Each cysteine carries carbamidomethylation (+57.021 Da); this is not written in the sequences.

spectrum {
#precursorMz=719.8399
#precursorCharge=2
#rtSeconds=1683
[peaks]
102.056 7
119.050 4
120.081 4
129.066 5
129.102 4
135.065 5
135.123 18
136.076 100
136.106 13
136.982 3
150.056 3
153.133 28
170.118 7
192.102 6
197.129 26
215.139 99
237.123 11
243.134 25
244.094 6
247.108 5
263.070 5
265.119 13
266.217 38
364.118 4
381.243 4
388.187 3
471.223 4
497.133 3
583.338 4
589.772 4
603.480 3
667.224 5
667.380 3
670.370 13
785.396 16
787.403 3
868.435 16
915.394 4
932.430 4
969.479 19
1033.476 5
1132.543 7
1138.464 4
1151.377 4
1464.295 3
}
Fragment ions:
- a1, 102.056
- y1-H2O, 135.123
- Imm-Y, 136.076
- y1-NH3, 136.106
- y1, 153.133
- a2, 215.139
- internal YT-CO, 237.123
- b2, 243.134
- internal YT-H2O, 247.108
- internal M(ox)D, 263.070
- internal YT, 265.119
- y2, 266.217
- internal TM(ox)D, 364.118
- y3, 381.243
- b3-H2O, 388.187
- y5, 583.338
- y10-H2O(2+), 589.772
- y6, 670.370
- y7, 785.396
- y8-CH4SO, 868.435
- y8, 932.430
- y9-CH4SO, 969.479
- y9, 1033.476
- y10-CH4SO, 1132.543
Best hit: EIYTM(ox)DSTTDIK(+6), 99%
PTMs: oxidation on M5 and a heavy SILAC label on K12
Precursor mass error: +0.8 ppm
Bond coverage: 9 of 11
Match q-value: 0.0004
From protein: Lysosome-associated membrane glycoprotein 1 (Lamp1, P11438)
Position in protein: 129-140
Protein's organism: Mus musculus

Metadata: Organism of origin: Mus musculus. The sample: treatment: germ-free. Cleaved with trypsin. Fragmentation technique: HCD.